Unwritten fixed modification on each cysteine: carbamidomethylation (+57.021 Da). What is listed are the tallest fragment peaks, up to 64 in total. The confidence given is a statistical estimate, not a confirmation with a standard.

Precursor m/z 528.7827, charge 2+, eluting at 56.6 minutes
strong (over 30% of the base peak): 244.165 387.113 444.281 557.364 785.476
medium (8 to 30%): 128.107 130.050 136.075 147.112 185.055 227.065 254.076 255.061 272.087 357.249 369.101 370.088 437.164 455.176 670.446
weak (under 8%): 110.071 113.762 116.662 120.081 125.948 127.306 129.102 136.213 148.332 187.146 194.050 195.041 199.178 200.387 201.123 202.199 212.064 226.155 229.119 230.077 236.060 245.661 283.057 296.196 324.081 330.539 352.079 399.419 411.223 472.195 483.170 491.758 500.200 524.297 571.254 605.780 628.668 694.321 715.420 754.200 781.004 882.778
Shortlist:
#1 [+42.0106]-DNDLISLPK (confidence 99%)
Molecular formula: C46H77N11O17
Theoretical neutral mass: 1055.5499 Da
Precursor error: +0.9 ppm
Matched intensity: 70%
From protein: Ras suppressor protein 1 (RSU1, Q15404)
Protein positions: 166-174
Organism: Homo sapiens
Residues the ladder does not order: D1-N2
Fragment ions: 244.165: y2; 557.364: y5; 444.281: y4; 387.113: b3; 785.476: y7; 670.446: y6; 130.050: a1; 147.112: y1; 357.249: y3; 254.076: b2-18; 370.088: b3-17; 255.061: b2-17; 369.101: b3-18; 272.087: b2; 129.102: y1-18; 483.170: b4-17; 226.155: y2-18; 500.200: b4; 229.119: int(DL); 201.123: int(IS); 230.077: int(ND)

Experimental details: The specimen is from Homo sapiens. The protease here was trypsin. Peptide fragmentation: HCD.